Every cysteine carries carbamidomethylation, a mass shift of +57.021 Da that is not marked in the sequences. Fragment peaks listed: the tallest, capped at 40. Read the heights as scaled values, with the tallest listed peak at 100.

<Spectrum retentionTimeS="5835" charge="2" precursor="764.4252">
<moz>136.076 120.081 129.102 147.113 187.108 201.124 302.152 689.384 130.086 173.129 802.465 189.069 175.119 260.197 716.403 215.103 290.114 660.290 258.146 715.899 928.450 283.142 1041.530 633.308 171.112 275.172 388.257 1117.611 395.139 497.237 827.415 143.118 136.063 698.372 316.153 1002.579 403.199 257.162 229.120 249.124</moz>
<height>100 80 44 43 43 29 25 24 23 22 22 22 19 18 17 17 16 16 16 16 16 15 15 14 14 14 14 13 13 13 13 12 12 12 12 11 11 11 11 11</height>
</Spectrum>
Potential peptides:
  PPGFASLEELVGALK | medium, 75%
Observed mass: 1526.836 Da
Matched peaks: imm F at 120.081, y1-H2O at 129.102, y1-NH3 at 130.086, y1 at 147.113, y2 at 260.197, int PGF at 302.152, y4 at 388.257, y14++ at 715.899, y14++ iso1 at 716.403, b9 at 928.450, b10 at 1041.530

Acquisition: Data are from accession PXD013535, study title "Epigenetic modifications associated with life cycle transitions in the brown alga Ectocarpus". Species: Ectocarpus siliculosus. The sample: strain: Ec32; material: histones from isolated nuclei; extract: acid-extracted histones, SDS-PAGE gel band, protease digest. The digestion used trypsin. Note that the data were acquired on Q Exactive HF-X with HCD fragmentation.